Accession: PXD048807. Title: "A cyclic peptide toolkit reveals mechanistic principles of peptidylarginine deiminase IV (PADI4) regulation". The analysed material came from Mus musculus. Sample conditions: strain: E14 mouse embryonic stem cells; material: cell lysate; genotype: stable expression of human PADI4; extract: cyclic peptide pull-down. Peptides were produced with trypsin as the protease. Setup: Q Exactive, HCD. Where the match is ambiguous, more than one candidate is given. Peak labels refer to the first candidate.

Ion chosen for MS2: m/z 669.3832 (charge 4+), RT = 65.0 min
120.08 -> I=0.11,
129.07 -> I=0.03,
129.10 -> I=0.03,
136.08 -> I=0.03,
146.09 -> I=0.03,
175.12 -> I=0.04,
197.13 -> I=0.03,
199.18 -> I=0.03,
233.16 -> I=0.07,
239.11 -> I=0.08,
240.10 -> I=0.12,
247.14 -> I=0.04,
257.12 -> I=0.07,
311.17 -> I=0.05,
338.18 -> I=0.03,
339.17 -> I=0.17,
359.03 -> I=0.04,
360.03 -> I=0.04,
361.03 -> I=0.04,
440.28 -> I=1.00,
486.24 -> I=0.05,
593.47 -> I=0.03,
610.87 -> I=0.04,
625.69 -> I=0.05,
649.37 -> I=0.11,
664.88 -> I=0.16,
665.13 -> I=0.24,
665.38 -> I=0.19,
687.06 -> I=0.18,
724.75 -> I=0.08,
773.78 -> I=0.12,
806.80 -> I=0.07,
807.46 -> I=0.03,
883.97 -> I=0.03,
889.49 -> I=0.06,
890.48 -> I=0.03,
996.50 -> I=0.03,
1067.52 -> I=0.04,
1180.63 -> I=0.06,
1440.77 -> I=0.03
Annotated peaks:
175.12 y1
440.28 y8++
610.87 y11++
625.69 y17+++
649.37 y18+++
687.06 y19+++
724.75 y20+++
773.78 y21+++
806.80 y22+++
257.12 b2
239.11 b2-H2O
240.10 b2-NH3
338.18 b3-H2O
339.17 b3-NH3
486.24 b4-NH3
889.49 b16-H2O++
664.88 p-H2O++++
665.13 p-NH3++++
247.14 internal-VF
120.08 imm(F)
665.38 p-NH3++++ isotope
Candidate peptides:
* QQVFILAATNRPDIIDPAILRPGR [90%]
Mods: none; Elemental formula: C120H200N36O33; Calculated mass: 2673.5079 Da; Matched intensity: 81%; Backbone bonds with an ion: 9 of 23; Source protein: Nuclear valosin-containing protein-like (Nvl, Q9DBY8); Protein positions: 715-738; Observed mass: 2673.504 Da